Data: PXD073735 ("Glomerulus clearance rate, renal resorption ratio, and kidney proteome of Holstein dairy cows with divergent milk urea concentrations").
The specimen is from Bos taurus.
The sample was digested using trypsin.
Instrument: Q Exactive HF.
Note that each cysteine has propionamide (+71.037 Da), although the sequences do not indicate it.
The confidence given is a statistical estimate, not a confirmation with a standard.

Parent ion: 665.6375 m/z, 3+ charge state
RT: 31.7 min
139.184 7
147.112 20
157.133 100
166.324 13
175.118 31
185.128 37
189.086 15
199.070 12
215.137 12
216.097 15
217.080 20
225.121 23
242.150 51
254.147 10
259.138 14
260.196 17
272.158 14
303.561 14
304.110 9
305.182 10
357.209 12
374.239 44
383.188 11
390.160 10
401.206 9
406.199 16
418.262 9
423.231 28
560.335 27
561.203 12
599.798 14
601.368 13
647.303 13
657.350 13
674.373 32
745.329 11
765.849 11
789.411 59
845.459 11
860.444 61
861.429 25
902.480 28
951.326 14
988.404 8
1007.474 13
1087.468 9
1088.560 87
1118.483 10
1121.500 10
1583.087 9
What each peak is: 147.112 = y1; 157.133 = a2; 185.128 = b2; 189.086 = int. SE-CO; 199.070 = int. SE-H2O; 216.097 = int. SQ; 217.080 = int. SE; 254.147 = b3-H2O; 260.196 = y2; 272.158 = b3; 304.110 = int. SES; 357.209 = y3-NH3; 374.239 = y3; 383.188 = b4-H2O; 401.206 = b4; 560.335 = y5; 657.350 = y6-NH3; 674.373 = y6; 745.329 = b7; 789.411 = y7; 860.444 = y8; 988.404 = b9; 1007.474 = y9; 1121.500 = y10
Suggested sequence: ALSESQEENM(+15.99)ADNSVNLK (99%)
PTMs: oxidation on M10; Precursor mass error: +0.4 ppm; Cleavages seen: 13 of 17; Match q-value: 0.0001; Protein match: Integrin alpha-2 (ITGA2, P53710); Residues: 901-918; Organism: Bos taurus; Neutral mass: 1993.891 Da